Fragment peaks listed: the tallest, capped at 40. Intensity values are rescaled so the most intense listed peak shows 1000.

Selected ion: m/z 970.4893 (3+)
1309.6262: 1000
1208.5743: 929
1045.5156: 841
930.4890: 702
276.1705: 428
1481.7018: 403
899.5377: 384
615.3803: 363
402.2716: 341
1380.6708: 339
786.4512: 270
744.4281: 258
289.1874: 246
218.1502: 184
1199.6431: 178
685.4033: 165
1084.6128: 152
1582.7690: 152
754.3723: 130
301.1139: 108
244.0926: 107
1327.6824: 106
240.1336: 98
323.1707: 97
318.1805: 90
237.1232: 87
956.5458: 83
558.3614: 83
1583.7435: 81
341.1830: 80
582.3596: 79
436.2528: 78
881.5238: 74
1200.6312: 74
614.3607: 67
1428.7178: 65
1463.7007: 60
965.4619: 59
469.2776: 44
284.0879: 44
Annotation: y2 (218.1502); internal PAA (240.1336); internal QD (244.0926); internal FK (276.1705); y3 (289.1874); internal GQD (301.1139); b3 (318.1805); internal PAAT (341.1830); y4 (402.2716); y6 (558.3614); b6 (614.3607); y7 (615.3803); b7 (685.4033); y8 (744.4281); b8 (786.4512); b9-H2O (881.5238); b9 (899.5377); y10 (930.4890); b10 (956.5458); y11 (1045.5156); b11 (1084.6128); b12 (1199.6431); y12 (1208.5743); y13 (1309.6262); b13 (1327.6824); y14 (1380.6708); y15-H2O (1463.7007); y15 (1481.7018); y16 (1582.7690)
Ranking: {"VAFKPAATIGQDQTTATYDGEEGGVLAAK": "99%"}
Modified residues: none
Intensity explained: 91%
Bonds covered: 21 of 28
Organism: Verticillium dahliae
Observed mass: 2908.446 Da
Order not fixed by the main ion series: V1-F3, K4-A6, G20-E21, G24-V25, A28-K29

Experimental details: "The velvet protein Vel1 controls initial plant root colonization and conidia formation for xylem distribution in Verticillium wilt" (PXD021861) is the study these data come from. The material is from Verticillium dahliae JR2. Sample conditions: strain: JR2; material: mycelium; medium: potato dextrose medium; time: 72 h growth; extract: GFP-Trap affinity pull-down. The protease here was trypsin. Measurements were performed with Q Exactive HF as the instrument. Where isotope peaks gave a fragment's charge, it was converted to its singly charged m/z.